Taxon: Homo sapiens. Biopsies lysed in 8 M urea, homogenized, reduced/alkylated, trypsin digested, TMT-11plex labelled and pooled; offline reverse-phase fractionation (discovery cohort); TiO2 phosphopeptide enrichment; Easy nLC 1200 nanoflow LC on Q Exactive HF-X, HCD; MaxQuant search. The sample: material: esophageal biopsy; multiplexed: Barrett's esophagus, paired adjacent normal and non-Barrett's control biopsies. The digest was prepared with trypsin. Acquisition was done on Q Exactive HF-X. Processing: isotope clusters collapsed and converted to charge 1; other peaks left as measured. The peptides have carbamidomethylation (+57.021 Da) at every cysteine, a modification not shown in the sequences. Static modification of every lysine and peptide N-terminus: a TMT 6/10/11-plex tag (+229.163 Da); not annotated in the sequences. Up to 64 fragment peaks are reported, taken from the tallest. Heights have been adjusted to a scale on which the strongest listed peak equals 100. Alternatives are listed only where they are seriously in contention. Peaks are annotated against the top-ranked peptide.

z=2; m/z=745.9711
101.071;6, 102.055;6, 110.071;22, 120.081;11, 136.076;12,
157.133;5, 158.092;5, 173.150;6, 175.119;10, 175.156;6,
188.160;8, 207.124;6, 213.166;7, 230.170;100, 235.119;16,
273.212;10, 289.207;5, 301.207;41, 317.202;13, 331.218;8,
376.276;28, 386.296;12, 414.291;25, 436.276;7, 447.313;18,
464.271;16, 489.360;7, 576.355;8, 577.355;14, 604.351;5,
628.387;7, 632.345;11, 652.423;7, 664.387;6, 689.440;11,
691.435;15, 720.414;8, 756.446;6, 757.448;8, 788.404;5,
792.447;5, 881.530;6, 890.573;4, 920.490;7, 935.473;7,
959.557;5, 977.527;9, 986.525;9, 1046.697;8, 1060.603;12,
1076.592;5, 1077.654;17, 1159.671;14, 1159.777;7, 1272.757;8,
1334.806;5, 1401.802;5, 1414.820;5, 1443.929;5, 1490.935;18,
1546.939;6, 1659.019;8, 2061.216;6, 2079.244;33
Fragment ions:
230.17 → intact tag
301.21 → b1
376.28 → y1
414.29 → b2
1490.94 → p
1077.65 → y7
136.08 → imm. Y
386.30 → a2
273.21 → a1
652.42 → y3
489.36 → y2
881.53 → y5
101.07 → imm. Q
Proposed sequence: AIPVTQYLK
Probability correct: 99%
Mods: only the fixed ones
Formula: C65[13C]8H121N13[15N]2O17
Theoretical neutral mass: 1489.9274 Da
Explained intensity: 39%
Bonds covered: 6 of 8
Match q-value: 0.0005
Observed mass: 1489.928 Da